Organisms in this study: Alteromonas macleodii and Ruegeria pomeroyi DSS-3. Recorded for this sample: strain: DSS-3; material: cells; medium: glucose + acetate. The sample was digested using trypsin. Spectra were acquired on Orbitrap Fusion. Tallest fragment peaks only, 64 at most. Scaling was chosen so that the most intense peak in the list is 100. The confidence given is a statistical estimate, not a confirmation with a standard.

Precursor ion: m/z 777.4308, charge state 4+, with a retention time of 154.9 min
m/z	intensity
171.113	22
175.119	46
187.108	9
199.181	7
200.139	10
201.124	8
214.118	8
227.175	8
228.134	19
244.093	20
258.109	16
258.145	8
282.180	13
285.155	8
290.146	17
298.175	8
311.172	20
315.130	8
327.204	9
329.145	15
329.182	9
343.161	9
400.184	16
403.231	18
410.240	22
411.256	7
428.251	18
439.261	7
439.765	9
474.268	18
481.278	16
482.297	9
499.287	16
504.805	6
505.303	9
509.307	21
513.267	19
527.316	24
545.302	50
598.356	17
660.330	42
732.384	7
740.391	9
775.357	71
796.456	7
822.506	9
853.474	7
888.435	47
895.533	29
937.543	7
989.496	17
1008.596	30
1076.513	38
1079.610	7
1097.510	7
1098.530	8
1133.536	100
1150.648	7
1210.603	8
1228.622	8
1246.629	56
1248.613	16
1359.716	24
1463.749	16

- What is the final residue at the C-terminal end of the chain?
  R, arginine.

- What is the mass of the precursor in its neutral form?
  3105.694 Da = 4 × (m/z − 1.00728).

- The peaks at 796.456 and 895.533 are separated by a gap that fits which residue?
  Gap of 99.077 observed, consistent with residue mass 99.068 for valine (V).

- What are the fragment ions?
  m/z 1133.536: y11
m/z 775.357: y7
m/z 1246.629: y12
m/z 545.302: y5
m/z 888.435: y8
m/z 175.119: y1
m/z 660.330: y6
m/z 1076.513: y10
m/z 1008.596: b11
m/z 895.533: b10
m/z 1359.716: y13
m/z 527.316: b6
m/z 410.240: b5-H2O
m/z 171.113: LG internal
m/z 509.307: b6-H2O
m/z 244.093: QD internal
m/z 228.134: VQ internal
m/z 474.268: y4
m/z 403.231: y3
m/z 428.251: b5
m/z 598.356: b7
m/z 989.496: y9
m/z 290.146: y2
m/z 258.109: DAA internal
m/z 329.145: DAAA internal
m/z 282.180: b3-H2O
m/z 200.139: VQ-CO internal
m/z 187.108: b2
m/z 343.161: VQD internal
m/z 327.204: AAAI internal
m/z 329.182: SLGA internal
m/z 285.155: AAAA internal
m/z 315.130: QDA internal
m/z 227.175: LL internal
m/z 201.124: SL internal
m/z 258.145: SLG internal
m/z 1228.622: y12-H2O
m/z 214.118: AAA internal
m/z 298.175: PTV internal
m/z 796.456: b9
m/z 199.181: LL-CO internal

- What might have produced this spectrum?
  VSLGAVAPTVLLVQDAAAAIIGSTLDDAALDR [0.99]

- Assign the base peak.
  mz=1133.536; ion=y11; description=the last 11 residues (GSTLDDAALDR), charge 1+